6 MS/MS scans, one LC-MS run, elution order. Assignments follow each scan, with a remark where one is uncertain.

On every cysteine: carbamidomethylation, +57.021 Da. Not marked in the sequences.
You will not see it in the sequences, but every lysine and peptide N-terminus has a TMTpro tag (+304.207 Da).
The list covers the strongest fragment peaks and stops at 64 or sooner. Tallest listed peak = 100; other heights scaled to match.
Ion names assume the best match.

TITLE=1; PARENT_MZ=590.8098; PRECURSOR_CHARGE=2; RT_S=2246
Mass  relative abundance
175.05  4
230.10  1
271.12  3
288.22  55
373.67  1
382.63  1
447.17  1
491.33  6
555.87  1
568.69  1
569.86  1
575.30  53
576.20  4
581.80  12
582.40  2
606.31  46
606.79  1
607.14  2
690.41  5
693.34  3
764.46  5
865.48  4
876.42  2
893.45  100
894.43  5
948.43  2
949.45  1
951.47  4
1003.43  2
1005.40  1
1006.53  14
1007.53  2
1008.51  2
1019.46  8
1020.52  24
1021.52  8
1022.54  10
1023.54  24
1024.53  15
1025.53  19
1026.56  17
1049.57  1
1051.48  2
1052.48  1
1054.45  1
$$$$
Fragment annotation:
y1 +R: 175.05
y2 +I: 288.22
y5 +SAE: 575.30
y6 +D: 690.41
b2 +GE: 491.33
b3 +D: 606.31
b4 +S: 693.34
b5 +A: 764.46
b6 +E: 893.45
b7 +I: 1006.53
y2-NH3: 271.12
a6: 865.48
precursor-H2O++: 581.80
y5 isotope: 576.20
b6 isotope: 894.43
b7 isotope: 1007.53
Suggested sequence: GEDSAEIR, probability 0.99

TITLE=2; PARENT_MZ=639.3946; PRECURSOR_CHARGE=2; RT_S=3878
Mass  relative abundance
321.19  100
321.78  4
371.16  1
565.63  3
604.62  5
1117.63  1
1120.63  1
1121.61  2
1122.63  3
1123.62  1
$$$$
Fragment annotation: nothing assigned
Suggested sequence: GILVTESVR, probability 0.60

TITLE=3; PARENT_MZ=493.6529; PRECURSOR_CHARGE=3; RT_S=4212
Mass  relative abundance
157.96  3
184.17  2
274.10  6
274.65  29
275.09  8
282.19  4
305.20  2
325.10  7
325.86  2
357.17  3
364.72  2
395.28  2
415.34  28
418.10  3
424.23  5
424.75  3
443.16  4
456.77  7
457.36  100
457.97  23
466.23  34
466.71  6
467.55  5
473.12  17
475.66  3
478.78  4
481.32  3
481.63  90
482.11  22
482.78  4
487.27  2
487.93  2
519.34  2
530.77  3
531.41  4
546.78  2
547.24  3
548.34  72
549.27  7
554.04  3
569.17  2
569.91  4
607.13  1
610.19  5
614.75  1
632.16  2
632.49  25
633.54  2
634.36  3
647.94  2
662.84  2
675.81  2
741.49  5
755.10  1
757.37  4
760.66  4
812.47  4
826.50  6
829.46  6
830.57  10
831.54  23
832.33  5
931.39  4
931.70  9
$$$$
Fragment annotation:
y2 +PK: 548.34
y2++: 274.65
b3 +LTL: 632.49
b5 +PT: 830.57
b6 +T: 931.70
b6++: 466.23
y5-H2O++: 415.34
b6-H2O++: 457.36
y2 isotope: 549.27
b3 isotope: 633.54
Suggested sequence: LTLPTTPK, probability 0.99

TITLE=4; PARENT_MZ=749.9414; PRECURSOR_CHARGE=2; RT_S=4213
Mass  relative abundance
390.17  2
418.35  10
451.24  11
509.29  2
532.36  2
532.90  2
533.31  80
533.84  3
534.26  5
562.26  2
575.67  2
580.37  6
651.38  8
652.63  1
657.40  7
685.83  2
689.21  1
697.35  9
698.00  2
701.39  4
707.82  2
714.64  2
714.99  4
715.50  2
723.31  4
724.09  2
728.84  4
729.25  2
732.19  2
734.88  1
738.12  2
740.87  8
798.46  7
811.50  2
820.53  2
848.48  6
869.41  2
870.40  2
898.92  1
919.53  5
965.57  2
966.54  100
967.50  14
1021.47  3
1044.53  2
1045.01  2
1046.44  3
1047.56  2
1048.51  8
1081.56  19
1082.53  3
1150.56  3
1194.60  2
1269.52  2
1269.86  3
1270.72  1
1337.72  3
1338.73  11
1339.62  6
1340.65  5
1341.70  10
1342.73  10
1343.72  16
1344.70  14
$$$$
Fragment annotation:
y1 +K: 451.24
y2 +E: 580.37
y3 +A: 651.38
y4 +F: 798.46
y6 +PA: 966.54
y7 +D: 1081.56
b1 +L: 418.35
b2 +D: 533.31
b4 +PA: 701.39
b5 +F: 848.48
b6 +A: 919.53
b7 +E: 1048.51
y6 isotope: 967.50
y7 isotope: 1082.53
Suggested sequence: LDPAFAEK, probability 0.99

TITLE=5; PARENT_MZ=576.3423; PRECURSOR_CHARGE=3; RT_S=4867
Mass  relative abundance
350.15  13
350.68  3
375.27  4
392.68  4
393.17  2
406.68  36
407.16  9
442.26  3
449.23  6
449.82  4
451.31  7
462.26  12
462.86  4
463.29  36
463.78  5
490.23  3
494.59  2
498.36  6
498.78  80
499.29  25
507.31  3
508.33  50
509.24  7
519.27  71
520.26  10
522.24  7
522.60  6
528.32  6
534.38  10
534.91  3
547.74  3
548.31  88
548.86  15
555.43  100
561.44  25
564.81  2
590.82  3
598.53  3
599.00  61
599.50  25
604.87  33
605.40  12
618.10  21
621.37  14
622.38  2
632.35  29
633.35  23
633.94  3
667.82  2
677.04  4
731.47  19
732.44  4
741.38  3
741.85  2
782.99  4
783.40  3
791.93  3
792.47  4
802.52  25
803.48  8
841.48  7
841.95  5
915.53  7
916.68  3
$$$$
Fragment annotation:
y3 +SLR: 375.27
y4 +S: 462.26
y5 +G: 519.27
y6 +L: 632.35
y7 +V: 731.47
y8 +A: 802.52
y9 +L: 915.53
b1 +H: 442.26
b3++ +EQ: 350.15
b4++ +L: 406.68
b5++ +L: 463.29
b6++ +A: 498.78
b7++ +V: 548.31
b8++ +L: 604.87
b10++ +GS: 677.04
y5 isotope: 520.26
y7 isotope: 732.44
y8 isotope: 803.48
y9 isotope: 916.68
Suggested sequence: HEQLLAVLGSSLR, probability 0.99

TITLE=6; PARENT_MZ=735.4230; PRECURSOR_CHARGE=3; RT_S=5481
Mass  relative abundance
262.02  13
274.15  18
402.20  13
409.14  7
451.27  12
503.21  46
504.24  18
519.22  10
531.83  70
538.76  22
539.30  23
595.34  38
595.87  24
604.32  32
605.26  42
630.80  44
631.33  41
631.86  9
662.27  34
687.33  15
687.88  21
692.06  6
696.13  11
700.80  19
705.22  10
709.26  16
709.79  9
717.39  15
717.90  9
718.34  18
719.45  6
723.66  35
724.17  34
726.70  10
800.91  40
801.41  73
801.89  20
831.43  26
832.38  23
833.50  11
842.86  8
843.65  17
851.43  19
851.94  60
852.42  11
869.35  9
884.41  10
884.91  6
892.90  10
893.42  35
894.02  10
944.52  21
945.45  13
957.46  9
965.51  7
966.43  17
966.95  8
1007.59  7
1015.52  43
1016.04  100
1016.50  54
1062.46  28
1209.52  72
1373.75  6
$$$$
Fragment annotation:
y2 +VR: 274.15
y3 +Q: 402.20
y4 +T: 503.21
y5 +T: 604.32
y6 +L: 717.39
y7 +N: 831.43
y8 +L: 944.52
y15++: 843.65
y16++ +T: 894.02
b2 +LT: 519.22
b7++: 538.76
b8++ +L: 595.34
b9++ +A: 630.80
b10 +L: 1373.75
b10++: 687.88
b12++ +NL: 801.41
b13++ +T: 851.94
b15++ +TQ: 966.43
b16++ +V: 1016.04
y16-H2O++: 884.91
y4 isotope: 504.24
y8 isotope: 945.45
Suggested sequence: LTTNVNELALNLTTQVR, probability 0.90

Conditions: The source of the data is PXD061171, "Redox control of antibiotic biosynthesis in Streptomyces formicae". The sample was taken from Streptomyces formicae. The sample: material: whole-cell biomass; medium: SFM agar; time: 5 days growth. The proteins were cleaved with trypsin. Precursors were fragmented using CID; instrument: Orbitrap Eclipse. Expect fragment mass errors of up to 0.5 m/z.